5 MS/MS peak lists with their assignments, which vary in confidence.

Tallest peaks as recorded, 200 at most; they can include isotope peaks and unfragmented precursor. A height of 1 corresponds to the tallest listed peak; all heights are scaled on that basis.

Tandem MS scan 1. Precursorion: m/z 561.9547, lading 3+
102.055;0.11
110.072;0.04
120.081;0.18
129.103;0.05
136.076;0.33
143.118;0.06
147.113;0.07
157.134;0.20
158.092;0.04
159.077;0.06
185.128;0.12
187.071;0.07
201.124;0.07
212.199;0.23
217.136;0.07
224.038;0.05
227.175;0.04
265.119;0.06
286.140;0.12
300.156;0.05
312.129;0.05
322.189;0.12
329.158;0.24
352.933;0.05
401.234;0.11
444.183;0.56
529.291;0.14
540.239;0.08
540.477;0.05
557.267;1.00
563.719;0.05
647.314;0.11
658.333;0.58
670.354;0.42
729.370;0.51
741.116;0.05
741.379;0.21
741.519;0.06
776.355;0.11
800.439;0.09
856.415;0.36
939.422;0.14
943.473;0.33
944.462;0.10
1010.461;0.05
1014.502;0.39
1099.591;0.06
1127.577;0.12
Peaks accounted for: y3 = 329.158 | y4 = 444.183 | y5 = 557.267 | y6 = 670.354 | y8 = 856.415 | b3 = 401.234 | b4 = 529.291 | b5 = 658.333 | b6 = 729.370 | b8 = 943.473 | b9 = 1014.502 | b10 = 1127.577 | y1-NH3 = 158.092 | y3-NH3 = 312.129 | y5-NH3 = 540.239 | a10 = 1099.591 | int(AL-CO) = 157.134 | int(DA-CO) = 159.077 | int(AL) = 185.128 | int(DA) = 187.071 | int(LI) = 227.175 | int(AVD) = 286.140 | int(EAV) = 300.156 | Imm-E = 102.055
Candidates:
1) RMLQEAVDALIDN(-nh3)GR (prob. 70%)
Observed mass: 1682.842 Da

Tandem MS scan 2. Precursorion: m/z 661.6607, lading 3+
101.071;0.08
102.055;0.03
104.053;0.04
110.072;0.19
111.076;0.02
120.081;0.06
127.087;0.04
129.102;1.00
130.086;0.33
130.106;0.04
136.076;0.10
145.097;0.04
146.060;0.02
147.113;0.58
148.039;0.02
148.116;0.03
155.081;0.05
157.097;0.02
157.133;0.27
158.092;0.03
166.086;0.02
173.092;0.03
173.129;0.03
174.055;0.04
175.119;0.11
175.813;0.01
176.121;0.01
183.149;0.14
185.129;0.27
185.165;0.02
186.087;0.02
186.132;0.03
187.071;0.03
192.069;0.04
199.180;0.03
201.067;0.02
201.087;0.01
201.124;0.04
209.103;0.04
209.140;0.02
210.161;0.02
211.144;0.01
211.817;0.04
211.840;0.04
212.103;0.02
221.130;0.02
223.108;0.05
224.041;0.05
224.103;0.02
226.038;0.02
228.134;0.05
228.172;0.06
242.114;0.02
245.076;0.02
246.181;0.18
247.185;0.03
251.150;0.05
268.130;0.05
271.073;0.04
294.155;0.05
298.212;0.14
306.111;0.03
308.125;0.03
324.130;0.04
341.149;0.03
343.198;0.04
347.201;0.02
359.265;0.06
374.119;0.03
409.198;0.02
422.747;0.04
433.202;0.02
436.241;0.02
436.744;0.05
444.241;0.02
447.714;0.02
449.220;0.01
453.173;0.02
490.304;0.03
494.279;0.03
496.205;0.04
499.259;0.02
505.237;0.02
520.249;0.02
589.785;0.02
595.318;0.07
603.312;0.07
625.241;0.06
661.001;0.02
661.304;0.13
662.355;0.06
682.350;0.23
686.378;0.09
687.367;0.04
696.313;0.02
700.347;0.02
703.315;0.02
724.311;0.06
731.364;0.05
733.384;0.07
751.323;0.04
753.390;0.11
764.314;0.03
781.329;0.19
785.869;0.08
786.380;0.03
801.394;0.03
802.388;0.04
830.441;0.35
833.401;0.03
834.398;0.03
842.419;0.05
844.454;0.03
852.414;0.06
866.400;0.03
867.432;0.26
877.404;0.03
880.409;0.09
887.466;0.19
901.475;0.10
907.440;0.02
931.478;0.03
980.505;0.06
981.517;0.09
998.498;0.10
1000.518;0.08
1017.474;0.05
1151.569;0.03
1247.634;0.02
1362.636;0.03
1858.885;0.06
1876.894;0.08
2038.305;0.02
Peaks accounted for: y1 = 147.113 | y2 = 246.181 | y3 = 359.265 | y4 = 490.304 | y7 = 733.384 | y8 = 830.441 | y9 = 931.478 | b2 = 228.172 | b3 = 343.198 | b4 = 496.205 | b5 = 625.241 | b6 = 724.311 | y1-H2O = 129.102 | y1-NH3 = 130.086 | b2-H2O = 210.161 | b2-NH3 = 211.144 | a6 = 696.313 | int(PGG) = 212.103 | Imm-Q = 101.071 | Imm-E = 102.055 | Imm-M = 104.053 | y1-H2O isotope = 130.106 | y1 isotope = 148.116 | y2 isotope = 247.185
Candidates:
1) KVDEEVTVQTPGGEMLVK with an aluminium ion in place of three protons (+23.958 Da) (unlocalised) (prob. 90%)
Species: Bacillus subtilis | Observed mass: 1981.960 Da

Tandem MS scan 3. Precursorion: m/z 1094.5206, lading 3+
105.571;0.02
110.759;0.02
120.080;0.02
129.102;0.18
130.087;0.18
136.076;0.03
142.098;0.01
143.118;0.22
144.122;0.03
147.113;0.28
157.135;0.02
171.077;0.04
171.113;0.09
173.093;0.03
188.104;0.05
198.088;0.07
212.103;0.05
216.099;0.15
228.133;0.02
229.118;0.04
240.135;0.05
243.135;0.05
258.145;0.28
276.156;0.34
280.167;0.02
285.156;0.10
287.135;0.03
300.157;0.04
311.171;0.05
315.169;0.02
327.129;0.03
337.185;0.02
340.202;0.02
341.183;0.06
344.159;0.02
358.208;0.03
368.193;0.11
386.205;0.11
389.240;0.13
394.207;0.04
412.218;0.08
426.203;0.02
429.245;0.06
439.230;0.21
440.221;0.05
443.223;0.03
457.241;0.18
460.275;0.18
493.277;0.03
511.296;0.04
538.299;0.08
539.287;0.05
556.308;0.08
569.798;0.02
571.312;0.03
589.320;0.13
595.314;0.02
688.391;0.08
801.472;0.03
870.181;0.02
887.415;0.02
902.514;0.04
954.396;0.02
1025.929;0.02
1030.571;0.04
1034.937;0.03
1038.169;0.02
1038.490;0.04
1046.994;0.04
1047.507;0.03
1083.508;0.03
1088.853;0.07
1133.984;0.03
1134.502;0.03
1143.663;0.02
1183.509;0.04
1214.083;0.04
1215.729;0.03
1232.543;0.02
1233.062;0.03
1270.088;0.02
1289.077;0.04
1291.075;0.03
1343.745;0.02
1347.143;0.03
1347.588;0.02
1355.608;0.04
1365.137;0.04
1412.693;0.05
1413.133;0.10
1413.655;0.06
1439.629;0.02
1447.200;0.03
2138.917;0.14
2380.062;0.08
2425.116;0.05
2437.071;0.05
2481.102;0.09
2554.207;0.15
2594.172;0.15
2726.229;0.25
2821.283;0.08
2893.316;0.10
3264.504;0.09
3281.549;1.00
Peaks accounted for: y1 = 147.113 | y2 = 276.156 | y3 = 389.240 | y4 = 460.275 | y5 = 589.320 | y6 = 688.391 | y7 = 801.472 | y8 = 902.514 | y9 = 1030.571 | y10 = 1143.663 | y12 = 1343.745 | y19++ = 1046.994 | y24 = 2554.207 | y26 = 2726.229 | b2 = 171.113 | b3 = 285.156 | b4 = 386.205 | b5 = 457.241 | b6 = 556.308 | b22 = 2138.917 | b24 = 2380.062 | b25 = 2481.102 | b26 = 2594.172 | b29 = 2893.316 | y1-H2O = 129.102 | y1-NH3 = 130.087 | y2-H2O = 258.145 | y5-H2O = 571.312 | y19-NH3++ = 1038.490 | b4-H2O = 368.193 | b5-H2O = 439.230 | b5-NH3 = 440.221 | b6-H2O = 538.299 | b6-NH3 = 539.287 | b7-H2O = 595.314 | a2 = 143.118 | a4 = 358.208 | a5 = 429.245 | precursor-NH3+++ = 1088.853 | precursor = 3281.549 | int(TA) = 173.093 | int(NT-CO) = 188.104 | int(NT-H2O) = 198.088 | int(PN) = 212.103 | int(NT) = 216.099 | int(LN) = 228.133 | int(VE) = 229.118 | int(IE) = 243.135 | int(NTA) = 287.135 | int(VEA) = 300.157 | Imm-F = 120.080 | a2 isotope = 144.122
Candidates:
1) GLNTAVGDEGGFAPNLGSNEEALQTIVEAIEK with a calcium ion in place of two protons (+37.947 Da); the site is not settled (prob. 90%)
Species: Bacillus subtilis | Observed mass: 3280.540 Da

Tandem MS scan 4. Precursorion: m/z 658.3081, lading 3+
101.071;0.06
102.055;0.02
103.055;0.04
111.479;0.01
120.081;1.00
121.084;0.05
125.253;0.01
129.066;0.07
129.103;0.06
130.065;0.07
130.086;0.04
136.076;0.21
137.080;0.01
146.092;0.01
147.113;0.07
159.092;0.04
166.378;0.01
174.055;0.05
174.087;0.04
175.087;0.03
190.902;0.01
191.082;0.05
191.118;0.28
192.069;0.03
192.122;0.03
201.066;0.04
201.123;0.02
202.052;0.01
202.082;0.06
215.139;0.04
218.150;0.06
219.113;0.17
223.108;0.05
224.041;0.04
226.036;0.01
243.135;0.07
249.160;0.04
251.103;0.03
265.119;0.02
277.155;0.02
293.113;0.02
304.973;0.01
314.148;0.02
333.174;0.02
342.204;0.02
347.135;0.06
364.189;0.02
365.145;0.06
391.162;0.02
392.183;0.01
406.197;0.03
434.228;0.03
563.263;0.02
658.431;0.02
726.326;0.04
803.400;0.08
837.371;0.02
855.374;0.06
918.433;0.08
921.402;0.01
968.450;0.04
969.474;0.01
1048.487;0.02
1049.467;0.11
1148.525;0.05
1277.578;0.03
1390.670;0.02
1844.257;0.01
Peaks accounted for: y1 = 147.113 | y6 = 803.400 | y7 = 918.433 | y8 = 1049.467 | y9 = 1148.525 | y10 = 1277.578 | y11 = 1390.670 | b2 = 219.113 | y1-H2O = 129.103 | y1-NH3 = 130.086 | a2 = 191.118 | int(NS-CO) = 174.087 | int(NS) = 202.082 | int(LE-CO) = 215.139 | int(SY-CO) = 223.108 | int(LE) = 243.135 | int(YL-CO) = 249.160 | int(SY) = 251.103 | int(YL) = 277.155 | int(LEV) = 342.204 | int(NSY-H2O) = 347.135 | int(SYL) = 364.189 | int(NSY) = 365.145 | int(YLE) = 406.197 | Imm-Q = 101.071 | Imm-E = 102.055 | Imm-F = 120.081 | Imm-Y = 136.076 | Imm-F isotope = 121.084 | Imm-Y isotope = 137.080 | a2 isotope = 192.122
Candidates:
1) FANSYLEVMN(deam)ERENQK (prob. 95%)
Mods: deamidation on N10 | Monoisotopic mass: 1971.8996 Da | Mass error: +1.4 ppm | Species: Bacillus subtilis | Observed mass: 1971.902 Da

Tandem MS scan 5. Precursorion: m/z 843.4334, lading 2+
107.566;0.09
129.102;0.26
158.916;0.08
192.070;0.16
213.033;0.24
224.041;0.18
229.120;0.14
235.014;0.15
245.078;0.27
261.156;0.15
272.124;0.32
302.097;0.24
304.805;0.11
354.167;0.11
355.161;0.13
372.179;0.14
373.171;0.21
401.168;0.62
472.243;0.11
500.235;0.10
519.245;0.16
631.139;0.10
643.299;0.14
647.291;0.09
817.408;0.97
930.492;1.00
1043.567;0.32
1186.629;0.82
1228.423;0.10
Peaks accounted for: none made
Candidates: unidentified
Observed mass: 1684.852 Da

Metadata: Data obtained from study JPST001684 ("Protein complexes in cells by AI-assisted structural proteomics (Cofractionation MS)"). Sampled organism(s): Bacillus subtilis subsp. subtilis str. 168. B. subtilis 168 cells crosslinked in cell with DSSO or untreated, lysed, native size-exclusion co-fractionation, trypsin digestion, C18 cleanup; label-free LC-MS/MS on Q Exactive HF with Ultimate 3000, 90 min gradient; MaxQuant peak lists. Protein digestion was performed with trypsin.